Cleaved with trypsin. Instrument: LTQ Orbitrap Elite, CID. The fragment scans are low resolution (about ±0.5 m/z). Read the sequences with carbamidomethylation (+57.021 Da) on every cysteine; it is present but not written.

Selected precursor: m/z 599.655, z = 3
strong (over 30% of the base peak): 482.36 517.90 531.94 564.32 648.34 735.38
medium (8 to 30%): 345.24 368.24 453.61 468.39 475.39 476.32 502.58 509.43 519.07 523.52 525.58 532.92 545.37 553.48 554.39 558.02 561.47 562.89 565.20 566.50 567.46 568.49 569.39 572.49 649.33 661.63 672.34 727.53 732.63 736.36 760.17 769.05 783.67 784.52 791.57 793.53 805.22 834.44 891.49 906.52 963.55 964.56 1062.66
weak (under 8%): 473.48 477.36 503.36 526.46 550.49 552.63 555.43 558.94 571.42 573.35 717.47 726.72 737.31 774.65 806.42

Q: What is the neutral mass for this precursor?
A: Evaluating 3 × (m/z − 1.00728) gives 1795.943 Da.

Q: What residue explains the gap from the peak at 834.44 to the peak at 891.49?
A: The residue mass of glycine (G) is 57.02, which matches the gap of 57.05.

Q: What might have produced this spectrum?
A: FLGHPLQLGVSGDMLGR, probability 99%

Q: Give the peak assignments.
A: y3 (345.24), y7++ (368.24), b9-H2O++ (473.48), y4 (476.32), y4 isotope (477.36), b9++ (482.36), b10++ (531.94), y6 (648.34), y6 isotope (649.33), b13++ (661.63), y13++ (672.34), y7 (735.38), y7 isotope (736.36), y15++ (769.05), b15-H2O++ (774.65), b15++ (783.67), b7 (793.53), y8 (834.44), y9 (891.49), b8 (906.52), b9 (963.55), b9 isotope (964.56), b10 (1062.66)

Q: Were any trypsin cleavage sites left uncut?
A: None present.

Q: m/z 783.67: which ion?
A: The signal at m/z 783.67 is annotated b15++: the first 15 residues (FLGHPLQLGVSGDML), charge 2+.

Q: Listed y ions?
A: y3, y4, y6, y7, y8, y9, y13 and y15.